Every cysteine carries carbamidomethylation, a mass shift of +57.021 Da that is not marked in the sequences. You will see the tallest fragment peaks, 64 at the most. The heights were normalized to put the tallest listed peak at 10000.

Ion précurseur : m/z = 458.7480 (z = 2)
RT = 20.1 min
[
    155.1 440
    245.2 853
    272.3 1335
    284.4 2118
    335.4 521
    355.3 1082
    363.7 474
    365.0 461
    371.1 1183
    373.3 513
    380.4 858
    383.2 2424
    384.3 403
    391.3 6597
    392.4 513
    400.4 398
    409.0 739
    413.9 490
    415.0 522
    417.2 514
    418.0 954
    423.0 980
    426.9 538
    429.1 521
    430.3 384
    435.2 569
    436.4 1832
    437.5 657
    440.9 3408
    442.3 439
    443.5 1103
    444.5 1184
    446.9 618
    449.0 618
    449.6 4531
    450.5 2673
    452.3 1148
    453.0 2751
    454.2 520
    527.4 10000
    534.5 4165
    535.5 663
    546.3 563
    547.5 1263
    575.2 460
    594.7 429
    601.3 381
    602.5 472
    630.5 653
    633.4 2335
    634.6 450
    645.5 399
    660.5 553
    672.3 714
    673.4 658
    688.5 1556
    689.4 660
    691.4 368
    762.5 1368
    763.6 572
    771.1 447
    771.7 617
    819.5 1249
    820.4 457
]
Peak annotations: 272.3 is y2, 371.1 is y3, 534.5 is y4, 633.4 is y5, 762.5 is y6, 819.5 is y7, 155.1 is b2, 284.4 is b3, 383.2 is b4, 546.3 is b5, 645.5 is b6, 449.6 is precursor-H2O 2+, 384.3 is b4 isotope, 535.5 is y4 isotope, 634.6 is y5 isotope, 763.6 is y6 isotope, 820.4 is y7 isotope
Candidate: PGEVYVPR - almost certain, 99%
Mods: none | Formula: C42H65N11O12 | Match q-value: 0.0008

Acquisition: Gel-free/label-free proteomics of soybean root including hypocotyl; protein extraction, tryptic digestion, nanoLC-MS/MS on an LTQ Orbitrap. Sample conditions: organism: Glycine max. For digestion, trypsin was used. Recorded on LTQ Orbitrap. Fragment masses are of low resolution, good to about 0.5 m/z.